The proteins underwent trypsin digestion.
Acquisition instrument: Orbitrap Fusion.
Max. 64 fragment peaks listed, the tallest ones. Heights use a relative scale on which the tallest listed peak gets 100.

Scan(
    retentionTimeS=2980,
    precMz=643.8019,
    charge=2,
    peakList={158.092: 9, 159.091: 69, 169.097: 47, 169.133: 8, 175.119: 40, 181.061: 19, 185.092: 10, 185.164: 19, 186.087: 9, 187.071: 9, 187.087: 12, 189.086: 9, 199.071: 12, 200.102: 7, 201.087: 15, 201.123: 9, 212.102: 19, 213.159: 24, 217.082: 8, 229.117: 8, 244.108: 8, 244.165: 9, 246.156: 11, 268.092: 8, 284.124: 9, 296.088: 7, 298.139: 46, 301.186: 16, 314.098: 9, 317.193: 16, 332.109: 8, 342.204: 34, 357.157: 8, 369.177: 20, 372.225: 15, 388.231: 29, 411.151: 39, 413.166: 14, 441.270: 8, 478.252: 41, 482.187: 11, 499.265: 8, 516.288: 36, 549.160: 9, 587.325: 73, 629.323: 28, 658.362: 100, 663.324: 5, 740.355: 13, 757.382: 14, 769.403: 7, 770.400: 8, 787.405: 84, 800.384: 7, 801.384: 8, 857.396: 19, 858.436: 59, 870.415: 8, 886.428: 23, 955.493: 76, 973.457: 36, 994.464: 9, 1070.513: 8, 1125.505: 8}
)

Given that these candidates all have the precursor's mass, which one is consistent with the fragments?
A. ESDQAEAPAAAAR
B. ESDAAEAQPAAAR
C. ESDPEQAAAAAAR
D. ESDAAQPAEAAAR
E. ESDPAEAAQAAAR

E: ESDPAEAAQAAAR.

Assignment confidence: very strong, 99%
Explained peaks:
mz,ion
158.092,y1-NH3
169.097,internal-PA
175.119,y1
189.086,a2
199.071,b2-H2O
200.102,internal-AQ
201.087,internal-AE
217.082,b2
246.156,y2
284.124,internal-DPA
298.139,internal-PAE
314.098,b3-H2O
317.193,y3
332.109,b3
369.177,internal-PAEA
388.231,y4
411.151,b4-H2O
413.166,internal-DPAE
478.252,y10(2+)
482.187,b5-H2O
499.265,y5-NH3
516.288,y5
587.325,y6
658.362,y7
787.405,y8
858.436,y9
955.493,y10
1070.513,y11